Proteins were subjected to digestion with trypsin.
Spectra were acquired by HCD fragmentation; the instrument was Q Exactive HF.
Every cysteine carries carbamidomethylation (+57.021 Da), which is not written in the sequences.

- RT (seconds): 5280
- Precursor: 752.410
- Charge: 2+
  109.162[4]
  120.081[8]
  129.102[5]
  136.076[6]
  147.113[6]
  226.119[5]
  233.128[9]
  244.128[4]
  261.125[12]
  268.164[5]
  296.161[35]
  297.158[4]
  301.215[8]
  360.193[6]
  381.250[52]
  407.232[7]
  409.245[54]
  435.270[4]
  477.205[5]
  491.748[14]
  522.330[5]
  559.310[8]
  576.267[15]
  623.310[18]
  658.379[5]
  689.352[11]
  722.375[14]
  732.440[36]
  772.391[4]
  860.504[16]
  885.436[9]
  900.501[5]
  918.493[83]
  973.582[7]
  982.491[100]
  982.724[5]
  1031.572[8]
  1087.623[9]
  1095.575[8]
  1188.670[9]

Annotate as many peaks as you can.
y1-H2O = 129.102; immonium Y = 136.076; y1 = 147.113; internal PY-CO = 233.128; internal PY = 261.125; a3 = 268.164; b3 = 296.161; internal PYV = 360.193; a4 = 381.250; y3 = 407.232; b4 = 409.245; internal TDLM[Oxidation] = 477.205; y8++ = 491.748; b5 = 522.330; y5-CH4SO = 559.310; internal PYVTD = 576.267; y5 = 623.310; y6-CH4SO = 658.379; internal PYVTDL = 689.352; y6 = 722.375; y7 = 885.436; y8-CH4SO = 918.493; y8 = 982.491; y9-CH4SO = 1031.572; y9 = 1095.575

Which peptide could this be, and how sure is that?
{"[Gln->pyro-Glu]-QIALLPYVTDLM[Oxidation]K": "99%"}

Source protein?
Small ribosomal subunit protein bS18 (rpsR, D8DYP2), residues 78 to 90.

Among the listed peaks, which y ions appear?
y1, y3, y5, y6, y7, y8 and y9.

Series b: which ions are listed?
b3, b4 and b5.

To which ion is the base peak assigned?
That's y8 at m/z 982.491, in other words the last 8 residues (PYVTDLMK), charge 1+.